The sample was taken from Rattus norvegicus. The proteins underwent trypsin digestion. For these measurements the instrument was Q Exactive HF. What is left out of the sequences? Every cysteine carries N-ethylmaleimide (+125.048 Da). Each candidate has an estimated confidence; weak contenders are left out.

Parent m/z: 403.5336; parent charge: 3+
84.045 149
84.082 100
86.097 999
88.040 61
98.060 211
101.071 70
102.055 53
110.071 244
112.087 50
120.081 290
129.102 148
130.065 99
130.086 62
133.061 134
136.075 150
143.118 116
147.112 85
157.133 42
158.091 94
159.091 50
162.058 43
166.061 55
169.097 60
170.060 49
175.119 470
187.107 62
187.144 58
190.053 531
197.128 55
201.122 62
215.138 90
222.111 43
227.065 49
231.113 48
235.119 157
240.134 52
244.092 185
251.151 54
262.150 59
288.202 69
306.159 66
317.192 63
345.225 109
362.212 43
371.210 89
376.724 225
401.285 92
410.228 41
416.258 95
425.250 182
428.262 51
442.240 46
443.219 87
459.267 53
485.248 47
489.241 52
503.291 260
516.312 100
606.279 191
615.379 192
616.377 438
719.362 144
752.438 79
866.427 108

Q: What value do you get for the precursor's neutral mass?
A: Mass (neutral) 1207.579 Da, computed as (m/z − 1.00728) × 3.

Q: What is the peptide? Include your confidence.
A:
1) VDQFLYHMR: very strong

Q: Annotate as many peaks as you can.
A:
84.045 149 Q-17 immonium
84.082 100 ?
86.097 999 L/I immonium
88.040 61 D immonium
98.060 211 ?
101.071 70 Q immonium
102.055 53 ?
110.071 244 H immonium
112.087 50 R-17 immonium
120.081 290 F immonium
129.102 148 ?
130.065 99 ?
130.086 62 ?
133.061 134 ?
136.075 150 Y immonium
143.118 116 ?
147.112 85 ?
157.133 42 ?
158.091 94 y1-17
159.091 50 ?
162.058 43 ?
166.061 55 ?
169.097 60 ?
170.060 49 ?
175.119 470 y1
187.107 62 a2
187.144 58 ?
190.053 531 ?
197.128 55 ?
201.122 62 ?
215.138 90 ?
222.111 43 y3^2
227.065 49 ?
231.113 48 ?
235.119 157 ?
240.134 52 ?
244.092 185 ?
251.151 54 ?
262.150 59 ?
288.202 69 ?
306.159 66 y2
317.192 63 ?
345.225 109 ?
362.212 43 ?
371.210 89 ?
376.724 225 ?
401.285 92 ?
410.228 41 ?
416.258 95 ?
425.250 182 ?
428.262 51 ?
442.240 46 ?
443.219 87 y3
459.267 53 ?
485.248 47 ?
489.241 52 y7-17^2
503.291 260 ?
516.312 100 ?
606.279 191 y4
615.379 192 ?
616.377 438 ?
719.362 144 y5
752.438 79 ?
866.427 108 y6

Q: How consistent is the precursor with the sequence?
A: Since the calculated m/z is 403.5342, the error works out to -1.5 ppm.

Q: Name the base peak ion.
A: m/z 86.097 is L/I immonium: the immonium ion of leucine or isoleucine.

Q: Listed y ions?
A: y1, y2, y3, y4, y5 and y6.